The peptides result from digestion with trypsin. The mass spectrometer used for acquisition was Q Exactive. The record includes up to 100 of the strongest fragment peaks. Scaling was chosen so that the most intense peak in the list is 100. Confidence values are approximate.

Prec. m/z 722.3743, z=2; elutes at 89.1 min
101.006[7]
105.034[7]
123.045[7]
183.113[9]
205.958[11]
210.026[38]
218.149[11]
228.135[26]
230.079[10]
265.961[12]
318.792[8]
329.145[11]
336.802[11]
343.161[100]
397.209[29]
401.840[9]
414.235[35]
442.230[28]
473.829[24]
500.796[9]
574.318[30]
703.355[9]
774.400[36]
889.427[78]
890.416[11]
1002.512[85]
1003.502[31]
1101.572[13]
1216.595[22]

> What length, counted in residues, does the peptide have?
A total of 14 residues.

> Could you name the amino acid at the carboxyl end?
K, lysine.

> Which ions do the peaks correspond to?
218.15 is y2, 228.14 is b2, 230.08 is internal ND, 329.15 is internal NDV, 343.16 is b3, 414.24 is a4, 442.23 is b4, 574.32 is y6, 703.36 is y7, 774.40 is y8, 889.43 is y9, 1002.51 is y10, 1101.57 is y11, 1216.60 is y12

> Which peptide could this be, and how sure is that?
LNDVIDAEGDAIAK (0.90)